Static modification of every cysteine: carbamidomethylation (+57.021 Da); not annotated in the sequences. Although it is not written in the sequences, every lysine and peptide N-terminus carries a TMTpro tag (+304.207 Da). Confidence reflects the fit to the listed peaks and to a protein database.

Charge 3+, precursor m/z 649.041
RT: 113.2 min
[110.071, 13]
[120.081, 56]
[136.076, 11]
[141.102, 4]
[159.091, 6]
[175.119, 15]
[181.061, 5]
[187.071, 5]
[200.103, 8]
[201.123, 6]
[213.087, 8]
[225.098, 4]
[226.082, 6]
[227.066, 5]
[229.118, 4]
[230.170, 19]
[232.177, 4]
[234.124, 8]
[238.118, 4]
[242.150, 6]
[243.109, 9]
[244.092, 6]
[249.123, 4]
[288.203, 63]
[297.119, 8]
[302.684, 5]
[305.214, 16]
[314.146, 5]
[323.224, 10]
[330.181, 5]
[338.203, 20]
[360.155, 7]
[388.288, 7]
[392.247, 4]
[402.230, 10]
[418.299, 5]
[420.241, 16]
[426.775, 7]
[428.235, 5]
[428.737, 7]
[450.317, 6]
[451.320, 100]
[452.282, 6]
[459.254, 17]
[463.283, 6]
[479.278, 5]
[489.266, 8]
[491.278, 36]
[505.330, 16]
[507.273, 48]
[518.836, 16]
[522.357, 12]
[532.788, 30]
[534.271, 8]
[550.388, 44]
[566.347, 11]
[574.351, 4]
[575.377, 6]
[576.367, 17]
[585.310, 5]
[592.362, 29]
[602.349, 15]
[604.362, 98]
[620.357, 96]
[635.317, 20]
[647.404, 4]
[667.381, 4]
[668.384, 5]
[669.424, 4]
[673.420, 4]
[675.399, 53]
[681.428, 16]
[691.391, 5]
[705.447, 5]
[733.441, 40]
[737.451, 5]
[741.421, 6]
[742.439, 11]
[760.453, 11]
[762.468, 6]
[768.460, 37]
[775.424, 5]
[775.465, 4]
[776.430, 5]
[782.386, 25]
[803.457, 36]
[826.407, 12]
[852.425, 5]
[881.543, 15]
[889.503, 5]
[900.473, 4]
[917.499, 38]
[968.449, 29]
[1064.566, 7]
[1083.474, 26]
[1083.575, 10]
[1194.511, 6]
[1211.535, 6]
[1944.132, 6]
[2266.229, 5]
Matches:
  GEIAQNFLSMVK [99%]
Modified residues: only the fixed ones | Monoisotopic mass: 1944.1000 Da | Intensity explained: 39% | Bond coverage: 10 of 11 | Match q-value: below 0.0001 | Source protein: URB2 ribosome biogenesis 2 homolog (S. cerevisiae) (Urb2, E9Q7L1) | Observed mass: 1944.101 Da | Order not fixed by the main ion series: G1-E2
Assignments:
- imm. F, 120.081
- whole tag, 305.214
- int. AQN, 314.146
- y1, 451.320
- a2, 463.283
- b2, 491.278
- y2, 550.388
- a3, 576.367
- b3, 604.362
- a4, 647.404
- b4, 675.399
- y3, 681.428
- y4, 768.460
- a5, 775.465
- b5, 803.457
- y5, 881.543
- a6, 889.503
- b6-NH3, 900.473
- b6, 917.499
- b7, 1064.566
Probably co-isolated: DSLLQDGEFTMDLR (3+, m/z 648.66): y1 175.119, y2 288.203, b2 507.273, y4 534.271, b3 620.357, y5 635.317, b4 733.441, y6 782.386, y8 968.449, y9 1083.474, y10 1211.535

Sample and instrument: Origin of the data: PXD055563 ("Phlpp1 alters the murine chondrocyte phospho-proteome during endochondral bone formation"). The sample under study is from Mus musculus. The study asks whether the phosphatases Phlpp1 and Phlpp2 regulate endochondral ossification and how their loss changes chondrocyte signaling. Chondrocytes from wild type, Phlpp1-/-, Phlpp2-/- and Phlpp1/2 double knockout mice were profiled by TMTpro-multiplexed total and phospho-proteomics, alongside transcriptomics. The sample: material: chondrocytes; extract: total protein (unenriched); fraction: 06. Digestion: trypsin. Spectrometer: Orbitrap Fusion Lumos.